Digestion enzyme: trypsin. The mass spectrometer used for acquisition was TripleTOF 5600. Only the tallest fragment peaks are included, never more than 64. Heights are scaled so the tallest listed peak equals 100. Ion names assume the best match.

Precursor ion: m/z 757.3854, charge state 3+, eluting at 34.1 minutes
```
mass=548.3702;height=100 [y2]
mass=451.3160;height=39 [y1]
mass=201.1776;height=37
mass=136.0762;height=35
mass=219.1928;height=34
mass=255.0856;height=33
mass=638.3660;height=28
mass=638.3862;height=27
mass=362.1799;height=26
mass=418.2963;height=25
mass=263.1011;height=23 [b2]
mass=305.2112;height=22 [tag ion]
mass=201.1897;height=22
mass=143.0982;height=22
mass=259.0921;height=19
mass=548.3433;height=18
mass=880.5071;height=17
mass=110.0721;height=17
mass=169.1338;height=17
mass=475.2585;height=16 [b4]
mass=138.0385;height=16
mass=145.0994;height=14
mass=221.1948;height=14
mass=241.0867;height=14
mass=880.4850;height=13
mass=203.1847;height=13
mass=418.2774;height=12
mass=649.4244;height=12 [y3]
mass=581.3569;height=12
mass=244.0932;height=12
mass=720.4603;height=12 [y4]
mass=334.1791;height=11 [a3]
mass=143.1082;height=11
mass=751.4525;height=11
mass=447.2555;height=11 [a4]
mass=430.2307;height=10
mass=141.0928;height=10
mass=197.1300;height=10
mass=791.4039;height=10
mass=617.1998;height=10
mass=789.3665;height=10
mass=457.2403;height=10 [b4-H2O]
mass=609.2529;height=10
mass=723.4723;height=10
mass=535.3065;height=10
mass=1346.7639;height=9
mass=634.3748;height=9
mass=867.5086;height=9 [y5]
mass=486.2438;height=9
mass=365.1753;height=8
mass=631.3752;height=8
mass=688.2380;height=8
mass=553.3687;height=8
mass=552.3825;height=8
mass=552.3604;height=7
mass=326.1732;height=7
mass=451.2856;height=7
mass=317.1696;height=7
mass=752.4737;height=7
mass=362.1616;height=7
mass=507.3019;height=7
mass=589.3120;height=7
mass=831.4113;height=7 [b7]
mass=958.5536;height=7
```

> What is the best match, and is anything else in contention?
FDVLLNEEEDAQFATPK[+304.2054] (prob. 99%)

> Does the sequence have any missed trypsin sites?
No, none.